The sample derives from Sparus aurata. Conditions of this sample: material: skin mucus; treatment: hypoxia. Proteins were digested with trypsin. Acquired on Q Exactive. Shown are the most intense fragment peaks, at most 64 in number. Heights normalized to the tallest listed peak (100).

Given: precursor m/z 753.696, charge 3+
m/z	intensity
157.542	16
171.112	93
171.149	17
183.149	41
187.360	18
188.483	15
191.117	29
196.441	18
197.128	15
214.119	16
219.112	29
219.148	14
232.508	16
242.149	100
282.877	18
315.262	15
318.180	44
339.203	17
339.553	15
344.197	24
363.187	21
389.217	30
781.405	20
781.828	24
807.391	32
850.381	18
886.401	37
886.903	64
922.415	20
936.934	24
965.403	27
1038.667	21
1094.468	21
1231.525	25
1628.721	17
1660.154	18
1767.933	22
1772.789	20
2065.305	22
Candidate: AVAFVPISGWHGDN[Deamidated]MLEASEK - fairly confident
Modified residues: deamidation on N14
Calculated mass: 2258.0678 Da
Bonds covered: 9 of 20
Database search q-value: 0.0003
Species: Sparus aurata
Matched peaks:
- 171.112: b(2)+
- 242.149: b(3)+
- 318.180: int VAF
- 344.197: int FVP
- 363.187: y(3)+
- 389.217: b(4)+
- 807.391: y(7)+
- 886.401: y(16)++
- 886.903: y(16)++ isotope
- 922.415: y(8)+
- 1094.468: y(10)+
- 1231.525: y(11)+